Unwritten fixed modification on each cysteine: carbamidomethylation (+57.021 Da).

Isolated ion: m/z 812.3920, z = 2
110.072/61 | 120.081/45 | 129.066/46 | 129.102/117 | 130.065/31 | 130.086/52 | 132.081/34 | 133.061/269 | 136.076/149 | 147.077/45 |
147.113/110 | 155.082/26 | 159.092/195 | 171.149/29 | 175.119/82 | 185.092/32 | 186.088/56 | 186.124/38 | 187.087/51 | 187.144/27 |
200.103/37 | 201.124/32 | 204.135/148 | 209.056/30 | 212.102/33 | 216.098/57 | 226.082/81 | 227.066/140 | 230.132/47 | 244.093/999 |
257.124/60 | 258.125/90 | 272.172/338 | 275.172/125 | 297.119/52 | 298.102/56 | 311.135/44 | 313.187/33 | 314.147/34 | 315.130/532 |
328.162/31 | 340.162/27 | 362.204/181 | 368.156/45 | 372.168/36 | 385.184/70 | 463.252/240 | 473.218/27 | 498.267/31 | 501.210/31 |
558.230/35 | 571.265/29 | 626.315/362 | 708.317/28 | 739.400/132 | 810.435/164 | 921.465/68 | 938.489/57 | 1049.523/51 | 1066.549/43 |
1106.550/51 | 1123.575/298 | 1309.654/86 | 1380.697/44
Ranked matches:
1. DQAWGQQAIYTSAGK, very strong, 99%
Mods: none
Elemental formula: C71H106N20O24
Bond coverage: 13 of 14
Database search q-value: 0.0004
Taxon: Spodoptera frugiperda
Observed mass: 1622.769 Da
Residues whose order the peaks leave open: D1-Q2
Assignments:
110.072/61 [unassigned] | 120.081/45 [unassigned] | 129.066/46 [internal AG] | 129.102/117 [y1-H2O] | 130.065/31 [unassigned] | 130.086/52 [y1-NH3] | 132.081/34 [unassigned] | 133.061/269 [unassigned] | 136.076/149 [Imm-Y] | 147.077/45 [unassigned] |
147.113/110 [y1] | 155.082/26 [unassigned] | 159.092/195 [Imm-W] | 171.149/29 [unassigned] | 175.119/82 [unassigned] | 185.092/32 [unassigned] | 186.088/56 [internal GQ] | 186.124/38 [y2-H2O] | 187.087/51 [unassigned] | 187.144/27 [unassigned] |
200.103/37 [internal QA] | 201.124/32 [unassigned] | 204.135/148 [y2] | 209.056/30 [unassigned] | 212.102/33 [unassigned] | 216.098/57 [a2] | 226.082/81 [b2-H2O] | 227.066/140 [b2-NH3] | 230.132/47 [unassigned] | 244.093/999 [b2] |
257.124/60 [internal QQ] | 258.125/90 [internal AW] | 272.172/338 [unassigned] | 275.172/125 [y3] | 297.119/52 [b3-H2O] | 298.102/56 [b3-NH3] | 311.135/44 [unassigned] | 313.187/33 [internal QAI] | 314.147/34 [internal GQQ] | 315.130/532 [b3] |
328.162/31 [internal QQA] | 340.162/27 [unassigned] | 362.204/181 [y4] | 368.156/45 [unassigned] | 372.168/36 [internal WGQ] | 385.184/70 [internal GQQA] | 463.252/240 [y5] | 473.218/27 [a4] | 498.267/31 [unassigned] | 501.210/31 [b4] |
558.230/35 [b5] | 571.265/29 [unassigned] | 626.315/362 [y6] | 708.317/28 [unassigned] | 739.400/132 [y7] | 810.435/164 [y8] | 921.465/68 [y9-NH3] | 938.489/57 [y9] | 1049.523/51 [y10-NH3] | 1066.549/43 [y10] |
1106.550/51 [y11-NH3] | 1123.575/298 [y11] | 1309.654/86 [y12] | 1380.697/44 [y13]

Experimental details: Organisms in this study: Spodoptera frugiperda and Trichoplusia ni. The sample: strain: Sf21; material: cells; extract: tryptic peptides, high pH reversed-phase prefractionated; method: MaxQuant Andromeda peak list, HCD FTMS. Digestion protease: trypsin. The software merged each recognised isotope cluster into one peak at charge 1.